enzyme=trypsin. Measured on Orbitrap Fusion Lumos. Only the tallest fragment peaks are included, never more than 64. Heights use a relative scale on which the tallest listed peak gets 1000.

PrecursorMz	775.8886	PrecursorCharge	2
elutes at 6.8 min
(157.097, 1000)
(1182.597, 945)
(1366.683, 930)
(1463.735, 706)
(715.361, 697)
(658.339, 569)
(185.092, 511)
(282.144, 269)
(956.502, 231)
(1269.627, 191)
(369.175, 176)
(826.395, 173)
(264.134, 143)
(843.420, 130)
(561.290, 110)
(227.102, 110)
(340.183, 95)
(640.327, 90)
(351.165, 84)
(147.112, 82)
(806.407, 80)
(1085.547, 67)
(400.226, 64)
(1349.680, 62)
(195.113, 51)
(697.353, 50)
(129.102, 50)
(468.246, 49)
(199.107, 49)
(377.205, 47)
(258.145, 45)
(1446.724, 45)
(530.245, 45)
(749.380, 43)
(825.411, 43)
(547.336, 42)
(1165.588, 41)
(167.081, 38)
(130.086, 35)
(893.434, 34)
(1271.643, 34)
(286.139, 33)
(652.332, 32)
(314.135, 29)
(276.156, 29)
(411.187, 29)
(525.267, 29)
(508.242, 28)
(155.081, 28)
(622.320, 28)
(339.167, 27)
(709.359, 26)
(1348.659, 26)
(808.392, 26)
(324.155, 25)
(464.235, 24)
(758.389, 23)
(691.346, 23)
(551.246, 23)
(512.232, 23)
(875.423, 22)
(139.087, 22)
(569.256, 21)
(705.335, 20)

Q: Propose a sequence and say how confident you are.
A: SPPSPELQGPPSTEK (confidence 99%)

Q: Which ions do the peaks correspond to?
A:
147.112 y1
276.156 y2
377.205 y3
464.235 y4
561.290 y5
658.339 y6
715.361 y7
843.420 y8
956.502 y9
1085.547 y10
1182.597 y11
1269.627 y12
1366.683 y13
1463.735 y14
185.092 b2
282.144 b3
369.175 b4
893.434 b9
129.102 y1-H2O
130.086 y1-NH3
258.145 y2-H2O
640.327 y6-H2O
697.353 y7-H2O
825.411 y8-H2O
826.395 y8-NH3
167.081 b2-H2O
264.134 b3-H2O
351.165 b4-H2O
875.423 b9-H2O
157.097 a2
155.081 int(GP)
195.113 int(PP)
199.107 int(PE-CO)
227.102 int(PE)
286.139 int(PST)
314.135 int(SPE)
339.167 int(GPPS)
411.187 int(PSPE)
468.246 int(PELQ)
508.242 int(PPSPE)
512.232 int(PPSTE)
525.267 int(PELQG)
622.320 int(PELQGP)
652.332 int(PSPELQ)